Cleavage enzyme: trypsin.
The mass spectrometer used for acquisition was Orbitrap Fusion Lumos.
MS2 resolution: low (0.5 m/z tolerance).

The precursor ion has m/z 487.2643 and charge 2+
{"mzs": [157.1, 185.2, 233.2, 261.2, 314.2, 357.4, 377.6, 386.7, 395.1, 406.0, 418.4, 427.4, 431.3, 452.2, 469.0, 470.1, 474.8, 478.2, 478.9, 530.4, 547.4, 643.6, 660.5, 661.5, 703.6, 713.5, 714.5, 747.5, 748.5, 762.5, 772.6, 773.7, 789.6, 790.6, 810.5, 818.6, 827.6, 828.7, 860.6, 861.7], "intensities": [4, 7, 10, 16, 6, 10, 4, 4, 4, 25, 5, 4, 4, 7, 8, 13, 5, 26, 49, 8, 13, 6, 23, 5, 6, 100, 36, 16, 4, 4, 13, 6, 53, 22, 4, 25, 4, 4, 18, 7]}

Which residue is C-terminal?
K, that is, lysine.

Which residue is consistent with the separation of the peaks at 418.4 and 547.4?
A gap of 129.0 fits glutamate (E), residue mass 129.0.

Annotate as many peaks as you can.
y4 at 418.4; y5 at 547.4; y6 at 660.5; y7 at 789.6; y8 at 860.6; b2 at 185.2; b3 at 314.2; b4 at 427.4; b8 at 827.6; y5-17 at 530.4; b8-17 at 810.5; precursor-18^2 at 478.2; y6+i at 661.5; y7+i at 790.6; y8+i at 861.7

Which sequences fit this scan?
IAEIEAAEK
P(correct): 0.99